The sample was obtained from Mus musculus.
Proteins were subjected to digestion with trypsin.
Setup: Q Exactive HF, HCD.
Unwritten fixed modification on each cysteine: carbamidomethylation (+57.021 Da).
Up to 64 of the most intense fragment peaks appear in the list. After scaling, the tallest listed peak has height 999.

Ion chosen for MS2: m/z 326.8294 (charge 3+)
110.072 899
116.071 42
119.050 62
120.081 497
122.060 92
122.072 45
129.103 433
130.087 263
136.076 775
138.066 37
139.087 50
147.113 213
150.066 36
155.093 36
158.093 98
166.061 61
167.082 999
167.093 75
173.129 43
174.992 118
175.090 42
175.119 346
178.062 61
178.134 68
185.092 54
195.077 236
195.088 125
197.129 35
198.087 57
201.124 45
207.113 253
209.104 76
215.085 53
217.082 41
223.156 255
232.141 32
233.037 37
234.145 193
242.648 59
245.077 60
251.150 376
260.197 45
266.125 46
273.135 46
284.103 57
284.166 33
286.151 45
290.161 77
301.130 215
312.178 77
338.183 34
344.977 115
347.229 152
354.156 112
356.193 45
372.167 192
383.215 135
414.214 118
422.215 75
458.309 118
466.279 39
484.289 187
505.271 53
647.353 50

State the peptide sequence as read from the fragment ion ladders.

The precursor at m/z 326.8294 with charge 3+ has a neutral mass of 977.466 Da.

Start at 19.018 (water plus a proton) and follow the y series from the C-terminus:
y1 147.113: +128.095 = K
y2 234.145: +87.032 = S
y3 347.229: +113.084 = L/I
y4 484.289: +137.060 = H
y5 647.353: +163.064 = Y
Subtract the last y ion from the whole peptide (MH+): 331.12 = residues not identified by this step

So far the sequence reads [gap 331.12]YHLSK, with masses in place of the unread parts. L = Leu or Ile.

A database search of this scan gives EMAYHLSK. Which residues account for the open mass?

Gap 331.12 -> EMA (331.120)
Peptide mass: 977.464 Da (calculated).

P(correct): 0.99
Matched peaks: {"y1+": 147.11, "y2+": 234.15, "y3+": 347.23, "y4+": 484.29, "y4++": 242.65, "y5+": 647.35, "y1-H2O+": 129.10, "y1-NH3+": 130.09, "y4-H2O+": 466.28, "HLS internal": 338.18, "AYH internal": 372.17, "YHL internal": 414.21, "Imm-H": 110.07, "Imm-Y": 136.08}